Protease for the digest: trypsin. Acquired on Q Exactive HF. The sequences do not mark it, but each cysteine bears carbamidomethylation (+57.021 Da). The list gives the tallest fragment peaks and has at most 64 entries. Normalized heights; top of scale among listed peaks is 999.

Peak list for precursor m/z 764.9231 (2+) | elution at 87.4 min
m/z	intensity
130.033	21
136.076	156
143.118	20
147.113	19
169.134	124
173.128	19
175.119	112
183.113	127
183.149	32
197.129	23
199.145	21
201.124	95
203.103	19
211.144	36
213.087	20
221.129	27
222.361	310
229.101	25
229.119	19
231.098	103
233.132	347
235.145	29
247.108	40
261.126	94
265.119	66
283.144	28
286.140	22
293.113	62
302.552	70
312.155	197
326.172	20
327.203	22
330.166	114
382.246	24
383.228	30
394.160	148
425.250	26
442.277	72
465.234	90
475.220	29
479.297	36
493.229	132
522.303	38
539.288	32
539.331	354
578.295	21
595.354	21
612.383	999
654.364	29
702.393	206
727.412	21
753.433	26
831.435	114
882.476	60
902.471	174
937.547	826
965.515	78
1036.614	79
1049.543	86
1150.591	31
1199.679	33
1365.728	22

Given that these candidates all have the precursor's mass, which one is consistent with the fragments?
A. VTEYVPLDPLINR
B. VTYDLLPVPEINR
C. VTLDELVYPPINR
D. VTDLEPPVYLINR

A
Compare the matched b and y ions: 9 for A, 4 for B, 2 for C and 2 for D.

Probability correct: 99%
Peak annotations: 612.38 y5, 937.55 y8, 312.16 b3-H2O, 136.08 imm Y, 394.16 internal-TEY, 493.23 b4, 183.11 b2-H2O, 169.13 internal-VP-CO, 330.17 b3, 175.12 y1, 231.10 internal-TE, 201.12 b2, 465.23 a4, 1036.61 y9, 265.12 internal-EY-CO, 293.11 internal-EY, 211.14 internal-PL, 1199.68 y10, 183.15 internal-PL-CO, 475.22 b4-H2O, 197.13 internal-VP, 595.35 y5-NH3, 727.41 y6, 326.17 internal-PLD, 213.09 internal-DP, 203.10 internal-TE-CO, 229.12 internal-LD, 173.13 a2